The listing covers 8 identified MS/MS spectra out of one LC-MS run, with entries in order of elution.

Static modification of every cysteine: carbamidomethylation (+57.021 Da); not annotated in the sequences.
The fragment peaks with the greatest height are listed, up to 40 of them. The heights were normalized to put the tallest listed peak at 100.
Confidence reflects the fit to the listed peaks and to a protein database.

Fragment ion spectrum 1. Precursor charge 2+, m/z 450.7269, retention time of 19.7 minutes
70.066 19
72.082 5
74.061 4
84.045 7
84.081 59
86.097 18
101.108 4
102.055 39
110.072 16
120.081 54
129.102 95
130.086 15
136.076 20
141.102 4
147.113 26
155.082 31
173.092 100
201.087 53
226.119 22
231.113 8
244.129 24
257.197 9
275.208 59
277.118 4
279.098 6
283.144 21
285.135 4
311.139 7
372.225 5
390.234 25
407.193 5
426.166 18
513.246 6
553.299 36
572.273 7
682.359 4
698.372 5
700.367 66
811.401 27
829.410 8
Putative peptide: AEFYDKK
Match probability: 0.99
Residues the ladder does not order: none
Fragment assignments: 84.045: E-H2O immonium; 84.081: K-NH3 immonium; 101.108: K immonium; 102.055: E immonium; 120.081: F immonium; 129.102: y(1)-H2O; 130.086: y(1)-NH3; 136.076: Y immonium; 147.113: y(1); 173.092: a(2); 201.087: b(2); 244.129: internal DK; 257.197: y(2)-H2O; 275.208: y(2); 277.118: internal EF; 279.098: internal YD; 283.144: internal FY-CO; 311.139: internal FY; 372.225: y(3)-H2O; 390.234: y(3); 407.193: internal YDK; 426.166: internal FYD; 553.299: y(4); 682.359: y(5)-H2O; 700.367: y(5); 811.401: y(6)-H2O; 829.410: y(6)

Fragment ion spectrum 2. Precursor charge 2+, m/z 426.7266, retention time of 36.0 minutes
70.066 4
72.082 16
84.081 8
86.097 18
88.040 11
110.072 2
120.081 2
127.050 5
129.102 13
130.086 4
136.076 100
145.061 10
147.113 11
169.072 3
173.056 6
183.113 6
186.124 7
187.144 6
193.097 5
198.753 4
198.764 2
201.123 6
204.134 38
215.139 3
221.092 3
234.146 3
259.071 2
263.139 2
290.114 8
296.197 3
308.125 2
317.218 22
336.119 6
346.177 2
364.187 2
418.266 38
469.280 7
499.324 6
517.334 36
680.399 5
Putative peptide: DGYVTLGK
Match probability: 0.99
Residues the ladder does not order: D1-G2
Fragment assignments: 72.082: V immonium; 84.081: K-NH3 immonium; 86.097: L/I immonium; 88.040: a(1); 129.102: y(1)-H2O; 130.086: y(1)-NH3; 136.076: Y immonium; 145.061: a(2); 147.113: y(1); 173.056: b(2); 186.124: y(2)-H2O; 187.144: internal TL-CO; 193.097: internal GY-CO; 201.123: y(4)-NH3 2+; 204.134: y(2); 215.139: internal TL; 221.092: internal GY; 263.139: internal YV; 308.125: a(3); 317.218: y(3); 336.119: b(3); 346.177: internal YVT-H2O; 364.187: internal YVT; 418.266: y(4); 499.324: y(5)-H2O; 517.334: y(5); 680.399: y(6)

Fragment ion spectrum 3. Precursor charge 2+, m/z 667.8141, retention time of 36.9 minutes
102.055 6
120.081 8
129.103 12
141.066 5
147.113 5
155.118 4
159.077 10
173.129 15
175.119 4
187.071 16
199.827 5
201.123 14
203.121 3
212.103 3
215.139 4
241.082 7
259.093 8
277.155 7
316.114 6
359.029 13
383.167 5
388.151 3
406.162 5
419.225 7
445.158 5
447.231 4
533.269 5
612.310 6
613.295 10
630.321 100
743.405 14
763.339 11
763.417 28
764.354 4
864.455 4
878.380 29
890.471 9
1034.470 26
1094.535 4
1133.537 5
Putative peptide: GEEEFIPNGNTK
Match probability: 0.99
Residues the ladder does not order: G1-E2, G9-T11
Fragment assignments: 102.055: E immonium; 120.081: F immonium; 129.103: y(1)-H2O; 147.113: y(1); 159.077: a(2); 187.071: b(2); 212.103: internal PN; 241.082: internal EE-H2O; 259.093: internal EE; 316.114: b(3); 383.167: internal PNGN; 388.151: internal EEF-H2O; 406.162: internal EEF; 419.225: y(4); 445.158: b(4); 533.269: y(5); 612.310: y(6)-H2O; 613.295: y(6)-NH3; 630.321: y(6); 743.405: y(7); 890.471: y(8)

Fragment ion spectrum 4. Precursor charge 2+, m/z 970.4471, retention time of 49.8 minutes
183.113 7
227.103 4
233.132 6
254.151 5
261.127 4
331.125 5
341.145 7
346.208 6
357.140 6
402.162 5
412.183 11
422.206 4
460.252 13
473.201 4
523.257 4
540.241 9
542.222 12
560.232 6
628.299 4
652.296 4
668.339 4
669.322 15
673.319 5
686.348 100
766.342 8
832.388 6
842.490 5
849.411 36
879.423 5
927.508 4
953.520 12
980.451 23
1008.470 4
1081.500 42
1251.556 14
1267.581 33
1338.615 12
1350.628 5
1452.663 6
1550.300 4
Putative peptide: ISASENAWTMYPENAQK
Match probability: 0.99
Residues the ladder does not order: I1-E5, P12-E13, A15-K17
Fragment assignments: 183.113: b(2)-H2O; 227.103: internal PE; 254.151: b(3)-H2O; 331.125: internal SEN; 341.145: internal PEN; 346.208: y(3); 402.162: internal ASEN; 412.183: internal PENA; 460.252: y(4); 540.241: internal PENAQ; 668.339: y(6)-H2O; 669.322: y(6)-NH3; 673.319: b(7); 686.348: y(6); 832.388: y(7)-NH3; 849.411: y(7); 980.451: y(8); 1081.500: y(9); 1267.581: y(10); 1338.615: y(11); 1452.663: y(12)
Probable second peptide in the scan: M[Oxidation]LDDTVDQEINETSMGK [z=2] - 261.127: b(2); 422.206: y(4); 523.257: y(5); 652.296: y(6); 766.342: y(7); 879.423: y(8); 1008.470: y(9); 1251.556: y(11); 1350.628: y(12)

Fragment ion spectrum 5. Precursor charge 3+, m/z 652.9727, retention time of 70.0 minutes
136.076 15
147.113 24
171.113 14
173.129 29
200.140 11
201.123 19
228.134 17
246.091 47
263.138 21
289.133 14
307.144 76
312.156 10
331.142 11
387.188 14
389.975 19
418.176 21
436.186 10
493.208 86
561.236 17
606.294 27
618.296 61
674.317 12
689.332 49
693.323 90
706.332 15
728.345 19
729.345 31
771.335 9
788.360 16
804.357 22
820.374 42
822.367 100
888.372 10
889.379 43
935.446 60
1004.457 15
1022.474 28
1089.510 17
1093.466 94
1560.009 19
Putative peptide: MNIDSLNFSIESLGECK
Match probability: 0.99
Residues the ladder does not order: M1-N2, I3-S5, F8-I10
Fragment assignments: 147.113: y(1); 171.113: internal LG; 173.129: internal SL-CO; 200.140: internal NI-CO; 201.123: internal SL; 228.134: internal NI; 246.091: b(2); 289.133: y(2)-H2O; 307.144: y(2); 387.188: internal ESLG; 418.176: y(3)-H2O; 436.186: y(3); 493.208: y(4); 561.236: b(5); 606.294: y(5); 674.317: b(6); 693.323: y(6); 771.335: b(7)-NH3; 788.360: b(7); 804.357: y(7)-H2O; 822.367: y(7); 1004.457: b(9)-H2O

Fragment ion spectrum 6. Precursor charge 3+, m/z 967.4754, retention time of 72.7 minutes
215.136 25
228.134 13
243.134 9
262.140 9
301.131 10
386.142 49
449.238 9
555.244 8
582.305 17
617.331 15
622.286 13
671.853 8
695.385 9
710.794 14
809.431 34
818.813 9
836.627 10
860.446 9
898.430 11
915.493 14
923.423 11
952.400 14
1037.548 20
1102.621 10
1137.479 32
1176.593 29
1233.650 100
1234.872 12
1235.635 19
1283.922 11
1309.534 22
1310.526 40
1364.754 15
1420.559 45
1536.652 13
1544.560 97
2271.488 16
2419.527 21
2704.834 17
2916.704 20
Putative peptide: HYAPLLNLDLTIVQGDGQNESSCLDK
Match probability: 0.90
Residues the ladder does not order: H1-Y2, A3-L5, L8-D9, L10-I12, V13-Q14, G15-D16, G17-Q18, N19-S21, S22-L24, D25-K26
Fragment assignments: 228.134: internal LN; 262.140: y(2); 301.131: b(2); 582.305: b(5); 617.331: b(11)-H2O 2+; 622.286: y(5); 695.385: b(6); 710.794: y(13)-NH3 2+; 809.431: b(7); 923.423: y(17)-H2O 2+; 952.400: y(8); 1037.548: b(9); 1137.479: y(10); 1233.650: b(11)-H2O; 1309.534: y(12); 1364.754: b(12); 1420.559: y(13)-NH3; 1536.652: y(14)

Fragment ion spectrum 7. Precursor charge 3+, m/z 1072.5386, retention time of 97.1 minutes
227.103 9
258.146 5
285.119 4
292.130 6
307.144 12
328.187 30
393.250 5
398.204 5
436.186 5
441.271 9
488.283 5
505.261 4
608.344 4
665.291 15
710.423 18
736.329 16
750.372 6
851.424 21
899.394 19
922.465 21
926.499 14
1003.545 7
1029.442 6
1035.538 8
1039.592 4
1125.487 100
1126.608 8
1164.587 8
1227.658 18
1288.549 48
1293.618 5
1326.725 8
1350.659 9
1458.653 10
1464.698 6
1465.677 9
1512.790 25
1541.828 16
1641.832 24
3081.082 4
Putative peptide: DVLLSQSLFWPLLSGTGIYPEYATQECK
Match probability: 0.90
Residues the ladder does not order: D1-L3, S5-F9, W10-T16, G17-I18, P20-E21, T24-Q25, C27-K28
Fragment assignments: 227.103: internal PE; 307.144: y(2); 328.187: b(3); 436.186: y(3); 441.271: b(4); 665.291: y(5); 736.329: y(6); 899.394: y(7); 1003.545: b(9); 1125.487: y(9); 1288.549: y(10); 1458.653: y(12)
Probable second peptide in the scan: IGSFVEGEVTSITDFGIFVK [z=2] - 258.146: b(3); 393.250: y(3); 710.423: y(6); 926.499: y(8); 1126.608: y(10); 1227.658: y(11); 1326.725: y(12); 1512.790: y(14); 1641.832: y(15)

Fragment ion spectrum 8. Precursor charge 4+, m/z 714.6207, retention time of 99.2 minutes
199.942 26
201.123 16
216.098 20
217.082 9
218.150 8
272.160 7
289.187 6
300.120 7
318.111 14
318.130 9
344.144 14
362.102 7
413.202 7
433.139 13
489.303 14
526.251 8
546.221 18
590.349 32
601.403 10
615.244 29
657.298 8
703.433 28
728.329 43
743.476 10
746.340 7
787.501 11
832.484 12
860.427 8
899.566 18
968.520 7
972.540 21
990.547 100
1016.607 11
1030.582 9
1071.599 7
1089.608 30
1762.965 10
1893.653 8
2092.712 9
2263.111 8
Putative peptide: IDDMALSIVSETISQYVGTELTSLAAK
Match probability: 0.90
Residues the ladder does not order: I1-D3, M4-A5, L6-S7, I8-Y16, G18-T19, S23-L24, A26-K27
Fragment assignments: 201.123: a(2); 216.098: internal SQ; 217.082: internal SE; 218.150: y(2); 272.160: y(3)-NH3; 289.187: y(3); 300.120: internal SET-H2O; 318.111: internal DMA; 318.130: internal SET; 344.144: b(3); 362.102: internal DDM; 433.139: internal DDMA; 489.303: y(5); 546.221: b(5); 590.349: y(6); 703.433: y(7); 728.329: b(7)-H2O; 746.340: b(7); 832.484: y(8); 972.540: y(10)-H2O; 990.547: y(10); 1071.599: y(11)-H2O; 1089.608: y(11)

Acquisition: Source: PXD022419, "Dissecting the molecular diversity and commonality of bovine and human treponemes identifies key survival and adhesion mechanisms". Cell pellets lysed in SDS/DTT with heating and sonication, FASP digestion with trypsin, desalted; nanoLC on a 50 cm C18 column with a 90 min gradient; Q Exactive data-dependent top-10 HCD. Sample conditions: organism: Treponema phagedenis; material: cell pellet. Digestion protease: trypsin. The instrument in this experiment was Q Exactive.